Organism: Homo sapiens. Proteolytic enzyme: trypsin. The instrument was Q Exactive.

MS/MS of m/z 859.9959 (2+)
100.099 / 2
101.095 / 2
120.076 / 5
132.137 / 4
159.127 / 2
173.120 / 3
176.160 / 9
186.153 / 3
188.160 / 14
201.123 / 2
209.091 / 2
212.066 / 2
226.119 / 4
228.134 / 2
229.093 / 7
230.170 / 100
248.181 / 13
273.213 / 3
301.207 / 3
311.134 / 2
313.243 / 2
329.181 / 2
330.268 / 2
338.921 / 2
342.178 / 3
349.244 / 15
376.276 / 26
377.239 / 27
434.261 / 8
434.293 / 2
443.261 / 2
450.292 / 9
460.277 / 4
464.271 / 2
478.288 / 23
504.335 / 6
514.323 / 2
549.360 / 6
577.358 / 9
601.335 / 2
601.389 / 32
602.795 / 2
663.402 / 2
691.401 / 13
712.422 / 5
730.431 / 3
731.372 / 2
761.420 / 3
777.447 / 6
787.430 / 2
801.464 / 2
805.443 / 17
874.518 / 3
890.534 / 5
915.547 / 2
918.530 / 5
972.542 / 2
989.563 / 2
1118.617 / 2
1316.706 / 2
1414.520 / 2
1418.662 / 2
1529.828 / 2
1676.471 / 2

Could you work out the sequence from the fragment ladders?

Precursor (2+) at m/z 859.9959: neutral mass 1717.977 Da.

Reading the y ions from the C-terminus, with water plus a proton (19.018) as the start:
y1 376.276: +357.258 = K(+229.16)
y2 504.335: +128.059 = Q
y3 601.389: +97.054 = P
y4 730.431: +129.042 = E
y5 801.464: +71.033 = A
From the end of the y ladder to the whole peptide (MH+): 917.52 = a gap (residues unknown)

b series, N-terminal residue first, counted from a proton (1.007):
b1 377.239: +376.232 = F with the terminal +229.16
b2 478.288: +101.049 = T
b3 577.358: +99.070 = V
b4 691.401: +114.043 = N
b5 805.443: +114.042 = N
b6 918.530: +113.087 = L/I
b7 989.563: +71.033 = A
b8 1118.617: +129.054 = E
Last b -> MH+ - H2O (whole peptide): 582.36 = a gap (residues unknown)

The sequence assigned to this spectrum is (+229.16)-FTVNNLAEPQK(+229.16), and its computed mass is 1717.977 Da. The ladders do not distinguish L from I.

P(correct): 0.99
Peaks accounted for:
- TV internal, 201.123
- PQ internal, 226.119
- NL internal, 228.134
- NN internal, 229.093
- whole tag, 230.170
- NNL internal, 342.178
- a1, 349.244
- y1, 376.276
- b1, 377.239
- a2, 450.292
- b2-H2O, 460.277
- b2, 478.288
- y2, 504.335
- a3, 549.360
- b3, 577.358
- y3, 601.389
- a4, 663.402
- b4, 691.401
- y4-H2O, 712.422
- y4, 730.431
- a5, 777.447
- b5-H2O, 787.430
- y5, 801.464
- b5, 805.443
- a6, 890.534
- b6, 918.530
- b7-NH3, 972.542
- b7, 989.563
- b8, 1118.617